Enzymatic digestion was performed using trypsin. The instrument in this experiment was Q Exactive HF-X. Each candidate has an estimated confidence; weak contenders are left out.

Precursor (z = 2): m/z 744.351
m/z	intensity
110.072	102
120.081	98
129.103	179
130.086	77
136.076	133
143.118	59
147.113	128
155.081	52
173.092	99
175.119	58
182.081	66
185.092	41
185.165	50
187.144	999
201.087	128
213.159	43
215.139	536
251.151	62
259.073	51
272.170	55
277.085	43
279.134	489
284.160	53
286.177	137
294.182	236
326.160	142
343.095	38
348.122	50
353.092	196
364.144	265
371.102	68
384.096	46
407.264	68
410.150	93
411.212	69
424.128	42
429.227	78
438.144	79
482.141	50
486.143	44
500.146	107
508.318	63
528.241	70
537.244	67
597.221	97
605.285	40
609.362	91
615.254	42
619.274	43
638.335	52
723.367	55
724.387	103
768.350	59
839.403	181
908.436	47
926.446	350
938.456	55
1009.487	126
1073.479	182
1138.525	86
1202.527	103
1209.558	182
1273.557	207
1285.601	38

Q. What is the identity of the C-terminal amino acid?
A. K, that is, lysine.

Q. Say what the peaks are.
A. {"147.113": "y1 +K", "294.182": "y2 +F", "407.264": "y3 +I", "508.318": "y4 +T", "609.362": "y5 +T", "724.387": "y6 +N(+0.98)", "839.403": "y7 +D", "926.446": "y8 +S", "1073.479": "y9 +M(+15.99)", "537.244": "y9^2", "1202.527": "y10 +E", "1273.557": "y11 +A", "215.139": "b2 +TL", "286.177": "b3 +A", "129.103": "y1-H2O", "130.086": "y1-NH3", "908.436": "y8-H2O", "1009.487": "y9-CH4SO", "528.241": "y9-H2O^2", "1138.525": "y10-CH4SO", "1209.558": "y11-CH4SO", "187.144": "a2", "173.092": "int AE-CO", "201.087": "int AE", "259.073": "int EM(+15.99)-H2O", "277.085": "int EM(+15.99)", "348.122": "int AEM(+15.99)", "120.081": "imm F"}

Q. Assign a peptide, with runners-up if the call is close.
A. TLAEM(+15.99)SDN(+0.98)TTIFK - 99%

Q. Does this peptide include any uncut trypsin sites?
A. None were missed.

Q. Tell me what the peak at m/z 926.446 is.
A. Assignment for m/z 926.446: y8, i.e. the last 8 residues (SDNTTIFK), charge 1+.